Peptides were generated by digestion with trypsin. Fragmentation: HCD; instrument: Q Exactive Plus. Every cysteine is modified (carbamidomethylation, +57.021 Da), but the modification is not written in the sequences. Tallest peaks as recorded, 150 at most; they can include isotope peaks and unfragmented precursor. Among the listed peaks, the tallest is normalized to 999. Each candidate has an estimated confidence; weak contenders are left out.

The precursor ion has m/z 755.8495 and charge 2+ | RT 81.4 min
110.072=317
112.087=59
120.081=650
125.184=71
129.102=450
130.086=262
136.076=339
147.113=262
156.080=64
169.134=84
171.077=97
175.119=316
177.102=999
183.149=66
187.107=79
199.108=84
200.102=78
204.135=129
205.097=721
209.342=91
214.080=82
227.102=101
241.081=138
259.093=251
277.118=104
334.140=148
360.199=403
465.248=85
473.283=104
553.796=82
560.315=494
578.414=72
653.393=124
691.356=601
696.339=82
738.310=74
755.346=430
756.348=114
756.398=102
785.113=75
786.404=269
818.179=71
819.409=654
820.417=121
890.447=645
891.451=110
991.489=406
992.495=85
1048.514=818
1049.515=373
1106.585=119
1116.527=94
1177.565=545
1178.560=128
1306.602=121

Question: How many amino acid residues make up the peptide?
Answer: Residues: 14.

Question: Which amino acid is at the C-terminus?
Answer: Arginine (R)

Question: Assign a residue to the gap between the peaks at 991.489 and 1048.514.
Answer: Difference 57.025, in line with glycine (G) (residue mass 57.021).

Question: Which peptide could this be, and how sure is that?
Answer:
- GFEEGTAQMSLGQR (confidence 99%)

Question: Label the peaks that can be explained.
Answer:
m/z 112.087: immonium R-17
m/z 120.081: immonium F
m/z 175.119: y1
m/z 177.102: a2
m/z 200.102: AQ internal
m/z 205.097: b2
m/z 241.081: EE-18 internal
m/z 259.093: EE internal
m/z 277.118: FE internal
m/z 334.140: b3
m/z 360.199: y3
m/z 473.283: y4
m/z 560.315: y5
m/z 691.356: y6
m/z 819.409: y7
m/z 820.417: y7 isotope
m/z 890.447: y8
m/z 891.451: y8 isotope
m/z 991.489: y9
m/z 992.495: y9 isotope
m/z 1048.514: y10
m/z 1049.515: y10 isotope
m/z 1177.565: y11
m/z 1178.560: y11 isotope
m/z 1306.602: y12

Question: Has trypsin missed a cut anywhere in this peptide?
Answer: Zero missed sites.

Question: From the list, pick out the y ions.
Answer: y1, y3, y4, y5, y6, y7, y8, y9, y10, y11 and y12.